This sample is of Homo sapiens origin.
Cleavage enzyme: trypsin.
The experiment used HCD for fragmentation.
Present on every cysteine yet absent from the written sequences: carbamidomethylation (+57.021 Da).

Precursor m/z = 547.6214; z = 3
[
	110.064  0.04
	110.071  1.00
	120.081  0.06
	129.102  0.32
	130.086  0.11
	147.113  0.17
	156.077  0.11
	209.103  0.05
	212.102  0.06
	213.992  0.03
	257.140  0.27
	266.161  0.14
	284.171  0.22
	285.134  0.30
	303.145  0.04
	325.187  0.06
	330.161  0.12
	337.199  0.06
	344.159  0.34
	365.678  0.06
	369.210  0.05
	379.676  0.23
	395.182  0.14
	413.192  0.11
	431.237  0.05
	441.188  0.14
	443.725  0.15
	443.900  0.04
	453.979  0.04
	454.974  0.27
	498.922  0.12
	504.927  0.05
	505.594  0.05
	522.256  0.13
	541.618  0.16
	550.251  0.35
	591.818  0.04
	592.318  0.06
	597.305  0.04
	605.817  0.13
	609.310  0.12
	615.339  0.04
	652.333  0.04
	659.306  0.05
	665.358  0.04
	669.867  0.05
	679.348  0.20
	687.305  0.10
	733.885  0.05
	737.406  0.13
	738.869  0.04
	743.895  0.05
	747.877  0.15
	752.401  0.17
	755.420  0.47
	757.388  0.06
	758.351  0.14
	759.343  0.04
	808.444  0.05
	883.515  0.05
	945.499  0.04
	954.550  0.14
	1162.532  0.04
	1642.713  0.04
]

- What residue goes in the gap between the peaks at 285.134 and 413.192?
  The gap is 128.058, which matches glutamine (Q), residue mass 128.059.

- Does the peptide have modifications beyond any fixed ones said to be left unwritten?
  Modifications to report: none.

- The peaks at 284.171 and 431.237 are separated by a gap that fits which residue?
  The peaks are 147.066 apart, matching phenylalanine (F) with residue mass 147.068.

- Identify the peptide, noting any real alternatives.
  HFQHHAKPNIFHK
Estimated confidence: confident, 99%
Not ruled out: nothing close

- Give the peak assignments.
  147.113 is y1, 284.171 is y2, 431.237 is y3, 755.420 is y6, 883.515 is y7, 954.550 is y8, 752.401 is y12^2+, 285.134 is b2, 413.192 is b3, 550.251 is b4, 687.305 is b5, 344.159 is b5^2+, 758.351 is b6, 379.676 is b6^2+, 443.725 is b7^2+, 605.817 is b10^2+, 679.348 is b11^2+, 747.877 is b12^2+, 129.102 is y1-18, 130.086 is y1-17, 266.161 is y2-18, 743.895 is y12-17^2+, 395.182 is b3-18, 597.305 is b10-17^2+, 738.869 is b12-18^2+, 257.140 is a2, 522.256 is a4, 541.618 is p-18^3+, 209.103 is HA internal, 212.102 is PN internal, 325.187 is PNI internal, 337.199 is HAK internal, 609.310 is PNIFH internal, 110.071 is imm. H, 120.081 is imm. F